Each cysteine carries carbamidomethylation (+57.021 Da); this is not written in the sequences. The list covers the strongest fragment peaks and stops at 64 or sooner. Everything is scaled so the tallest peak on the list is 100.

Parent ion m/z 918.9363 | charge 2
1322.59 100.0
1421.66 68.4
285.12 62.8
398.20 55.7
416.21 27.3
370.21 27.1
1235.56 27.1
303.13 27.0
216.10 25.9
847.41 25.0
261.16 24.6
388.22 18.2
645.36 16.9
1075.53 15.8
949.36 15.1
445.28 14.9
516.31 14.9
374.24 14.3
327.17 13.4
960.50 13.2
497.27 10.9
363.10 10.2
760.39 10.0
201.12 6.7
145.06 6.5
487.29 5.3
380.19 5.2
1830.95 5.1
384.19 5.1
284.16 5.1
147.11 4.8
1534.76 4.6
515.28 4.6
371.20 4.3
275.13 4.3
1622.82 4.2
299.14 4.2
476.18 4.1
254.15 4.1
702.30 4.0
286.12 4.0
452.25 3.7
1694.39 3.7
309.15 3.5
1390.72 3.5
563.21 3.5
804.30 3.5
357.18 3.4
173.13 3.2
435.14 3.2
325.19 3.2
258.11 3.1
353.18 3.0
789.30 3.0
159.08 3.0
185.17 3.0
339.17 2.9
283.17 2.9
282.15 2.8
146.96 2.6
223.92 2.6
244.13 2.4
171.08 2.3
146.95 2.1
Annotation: {"147.11": "y1 +K", "261.16": "y2 +N", "374.24": "y3 +L", "445.28": "y4 +A", "516.31": "y5 +A", "645.36": "y6 +E", "760.39": "y7 +D", "847.41": "y8 +S", "960.50": "y9 +L", "1075.53": "y10 +D", "1235.56": "y11 +C", "1322.59": "y12 +S", "1421.66": "y13 +V", "1534.76": "y14 +I", "145.06": "b2 +SG", "216.10": "b3 +A", "303.13": "b4 +S", "416.21": "b5 +I", "515.28": "b6 +V", "244.13": "y2-NH3", "285.12": "b4-H2O", "398.20": "b5-H2O", "497.27": "b6-H2O", "275.13": "a4", "388.22": "a5", "159.08": "int. AS", "173.13": "int. SI-CO", "201.12": "int. SI", "363.10": "int. SCD", "370.21": "int. AALN", "476.18": "int. SCDL"}
Assignment: SGASIVSCDLSDEAALNK
How sure: 0.99
Alternative assignments: none close
Modifications: only the fixed ones; Calculated mass: 1835.8571 Da; Error: +0.5 ppm; Intensity explained: 82%

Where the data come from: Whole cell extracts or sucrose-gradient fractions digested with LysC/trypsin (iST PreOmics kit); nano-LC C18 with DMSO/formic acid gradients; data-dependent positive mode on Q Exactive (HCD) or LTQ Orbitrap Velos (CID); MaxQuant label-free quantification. Sample details: organism: Bdellovibrio bacteriovorus; material: cells; extract: whole cell extract; method: Q Exactive, HCD, 120 min gradient. The enzyme used for digestion was trypsin. Dissociation method: HCD.